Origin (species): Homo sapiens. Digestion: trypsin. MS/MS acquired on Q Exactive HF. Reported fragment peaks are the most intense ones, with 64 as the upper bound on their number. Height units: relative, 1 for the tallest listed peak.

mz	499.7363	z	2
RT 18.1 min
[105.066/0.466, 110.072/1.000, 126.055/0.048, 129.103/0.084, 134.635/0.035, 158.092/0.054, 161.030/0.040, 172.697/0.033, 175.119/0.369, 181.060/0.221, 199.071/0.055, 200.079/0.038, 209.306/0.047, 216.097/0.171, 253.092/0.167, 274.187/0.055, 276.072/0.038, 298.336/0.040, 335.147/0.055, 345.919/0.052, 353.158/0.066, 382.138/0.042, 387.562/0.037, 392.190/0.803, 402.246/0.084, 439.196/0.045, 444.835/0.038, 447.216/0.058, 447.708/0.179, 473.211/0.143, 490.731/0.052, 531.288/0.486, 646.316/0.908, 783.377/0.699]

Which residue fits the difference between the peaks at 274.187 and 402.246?
Peak-to-peak difference 128.059; matches glutamine (Q), residue mass 128.059.

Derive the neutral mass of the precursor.
In daltons, 997.458, from (m/z − 1.00728) × 2.

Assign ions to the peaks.
175.119 y1 | 274.187 y2 | 402.246 y3 | 531.288 y4 | 646.316 y5 | 783.377 y6 | 392.190 y6^2 | 216.097 b2 | 353.158 b3 | 158.092 y1-NH3 | 447.216 y7-H2O^2 | 447.708 y7-NH3^2 | 199.071 b2-NH3 | 335.147 b3-H2O | 490.731 prec-H2O^2 | 253.092 int HD | 382.138 int HDE | 110.072 imm. H

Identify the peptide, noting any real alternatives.
SQHDEQVR (0.99)